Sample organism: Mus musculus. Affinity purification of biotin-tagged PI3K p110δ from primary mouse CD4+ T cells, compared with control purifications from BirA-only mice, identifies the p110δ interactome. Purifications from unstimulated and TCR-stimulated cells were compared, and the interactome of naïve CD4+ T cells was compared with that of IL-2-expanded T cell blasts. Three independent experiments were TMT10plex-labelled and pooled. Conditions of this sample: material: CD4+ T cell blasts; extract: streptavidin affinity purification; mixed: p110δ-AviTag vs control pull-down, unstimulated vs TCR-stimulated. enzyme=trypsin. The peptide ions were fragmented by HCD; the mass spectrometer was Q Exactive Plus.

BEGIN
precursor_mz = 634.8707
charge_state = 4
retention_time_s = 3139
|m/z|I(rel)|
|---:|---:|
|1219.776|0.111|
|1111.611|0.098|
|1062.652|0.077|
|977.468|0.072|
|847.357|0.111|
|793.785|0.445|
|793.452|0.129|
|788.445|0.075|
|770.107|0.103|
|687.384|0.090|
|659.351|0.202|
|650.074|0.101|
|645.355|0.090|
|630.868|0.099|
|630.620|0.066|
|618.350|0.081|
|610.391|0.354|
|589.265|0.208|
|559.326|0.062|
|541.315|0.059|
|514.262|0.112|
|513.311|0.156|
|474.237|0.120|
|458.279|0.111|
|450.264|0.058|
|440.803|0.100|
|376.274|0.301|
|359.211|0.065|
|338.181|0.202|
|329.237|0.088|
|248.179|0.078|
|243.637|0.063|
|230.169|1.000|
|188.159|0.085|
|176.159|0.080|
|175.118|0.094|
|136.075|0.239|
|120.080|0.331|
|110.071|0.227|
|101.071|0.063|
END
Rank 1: [+229.1629]-EDDSGNLK[+229.1629]PLEFK[+229.1629]K[+229.1629]
Est. probability: 0.99
Alternative assignments: nothing close
Mods: a TMT 6/10/11-plex tag on the N-terminus, a TMT 6/10/11-plex tag on K8, a TMT 6/10/11-plex tag on K13 and a TMT 6/10/11-plex tag on K14 | Calculated monoisotopic mass: 2535.4720 Da
Identified fragments:
m/z 120.080: imm(F)
m/z 230.169: tag ion
m/z 359.211: b1
m/z 376.274: y1
m/z 440.803: y3(2+)
m/z 474.237: b2
m/z 589.265: b3
m/z 610.391: y6(2+)
m/z 630.620: prec-17(4+)
m/z 630.868: prec-17(4+) 13C
m/z 650.074: y11(3+)
m/z 659.351: b8(2+)
m/z 847.357: b6
m/z 1219.776: y6